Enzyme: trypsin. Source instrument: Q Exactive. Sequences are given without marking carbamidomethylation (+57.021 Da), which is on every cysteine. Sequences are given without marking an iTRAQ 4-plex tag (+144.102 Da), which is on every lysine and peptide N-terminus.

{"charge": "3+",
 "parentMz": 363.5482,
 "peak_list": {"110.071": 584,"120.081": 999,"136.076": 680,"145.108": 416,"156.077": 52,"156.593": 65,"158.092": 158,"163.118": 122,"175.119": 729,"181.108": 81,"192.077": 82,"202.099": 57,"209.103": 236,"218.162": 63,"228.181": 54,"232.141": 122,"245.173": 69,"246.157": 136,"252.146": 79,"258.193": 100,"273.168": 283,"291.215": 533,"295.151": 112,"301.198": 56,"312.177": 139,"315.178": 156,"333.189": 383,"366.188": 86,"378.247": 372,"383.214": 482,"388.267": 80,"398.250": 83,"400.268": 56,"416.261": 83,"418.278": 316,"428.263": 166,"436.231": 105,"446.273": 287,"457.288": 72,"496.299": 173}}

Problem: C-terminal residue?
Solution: Arginine, i.e. R.

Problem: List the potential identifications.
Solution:
  TSIFIAHR (99%)

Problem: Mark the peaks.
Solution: 175.119 is y_1 +R, 312.177 is y_2 +H, 156.593 is y_2²⁺, 383.214 is y_3 +A, 496.299 is y_4 +I, 246.157 is b_1 +T, 333.189 is b_2 +S, 446.273 is b_3 +I, 158.092 is y_1-NH3, 295.151 is y_2-NH3, 366.188 is y_3-NH3, 315.178 is b_2-H2O, 428.263 is b_3-H2O, 218.162 is a_1, 418.278 is a_3, 181.108 is int. AH-CO, 209.103 is int. AH, 110.071 is imm H, 120.081 is imm F, 145.108 is tag ion

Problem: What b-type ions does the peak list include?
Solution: b1, b2 and b3.

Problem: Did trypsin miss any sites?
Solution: None were missed.

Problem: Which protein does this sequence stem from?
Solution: Iron-sulfur clusters transporter ABCB7, mitochondrial (Abcb7, Q61102), residues 659 to 666.

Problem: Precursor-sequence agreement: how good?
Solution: Expected m/z 363.5493; deviation -3.0 ppm.